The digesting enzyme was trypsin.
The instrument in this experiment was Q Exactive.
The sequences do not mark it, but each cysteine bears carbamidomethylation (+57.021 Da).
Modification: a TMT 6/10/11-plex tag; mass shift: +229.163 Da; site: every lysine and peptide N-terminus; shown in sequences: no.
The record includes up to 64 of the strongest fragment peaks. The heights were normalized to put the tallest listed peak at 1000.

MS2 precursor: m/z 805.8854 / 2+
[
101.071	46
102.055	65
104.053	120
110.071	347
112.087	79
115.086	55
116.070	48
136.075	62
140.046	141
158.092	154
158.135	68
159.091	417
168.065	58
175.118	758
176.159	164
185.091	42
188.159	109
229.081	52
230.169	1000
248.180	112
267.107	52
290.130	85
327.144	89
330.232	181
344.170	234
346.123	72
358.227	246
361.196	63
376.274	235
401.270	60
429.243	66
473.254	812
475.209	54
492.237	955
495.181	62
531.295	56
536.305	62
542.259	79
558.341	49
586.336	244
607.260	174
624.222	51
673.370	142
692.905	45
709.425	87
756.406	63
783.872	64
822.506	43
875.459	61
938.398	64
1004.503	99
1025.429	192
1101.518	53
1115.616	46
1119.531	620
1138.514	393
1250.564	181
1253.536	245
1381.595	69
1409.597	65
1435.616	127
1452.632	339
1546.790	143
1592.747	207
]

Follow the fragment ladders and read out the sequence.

The precursor appears at m/z 805.8854 with charge 2+; its neutral mass is 1609.756 Da.

y series, read from the C-terminus, beginning at water plus a proton (19.018):
y1 175.118: +156.100 = R
y2 361.196: +186.078 = W
y3 492.237: +131.041 = M
y4 607.260: +115.023 = D
y(n) 938.398: +331.138 = a gap that this step does not resolve
y(n) 1025.429: +87.031 = S
y(n) 1138.514: +113.085 = L/I
y(n) 1253.536: +115.022 = D
Final y -> MH+: 357.23 = Q with the terminal +229.16

b ions, from the N-terminus, starting at a proton (1.007):
b1 358.227: +357.220 = Q with the terminal +229.16
b2 473.254: +115.027 = D
b3 586.336: +113.082 = L/I
b4 673.370: +87.034 = S
b6 875.459: +202.089 = tentatively A + M, or T + T, order unknown
b7 1004.503: +129.044 = E
b8 1119.531: +115.028 = D
b9 1250.564: +131.033 = M
Remainder from the last b ion to MH+ minus water: 342.19 = tentatively R + W, order unknown

From these steps alone: QDLS(202.089 Da)EDMWR. Each L may be isoleucine.

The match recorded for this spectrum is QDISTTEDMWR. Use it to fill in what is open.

202.089 Da is TT, whose residues add up to 202.095.
Total: 1609.761 Da calculated, 1609.756 Da from the precursor.

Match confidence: 99%
Assignments:
immonium Q 101.071
immonium E 102.055
immonium M 104.053
immonium R-NH3 112.087
y(1)-NH3 158.092
immonium W 159.091
y(1) 175.118
tag ion 230.169
int(STT) 290.130
a(1) 330.232
y(2)-NH3 344.170
int(TED) 346.123
b(1) 358.227
y(2) 361.196
b(2) 473.254
y(3)-NH3 475.209
y(3) 492.237
a(3) 558.341
b(3) 586.336
y(4) 607.260
b(4) 673.370
b(5)-H2O 756.406
b(6) 875.459
y(7) 938.398
b(7) 1004.503
y(8) 1025.429
b(8)-H2O 1101.518
b(8) 1119.531
y(9) 1138.514
b(9) 1250.564
y(10) 1253.536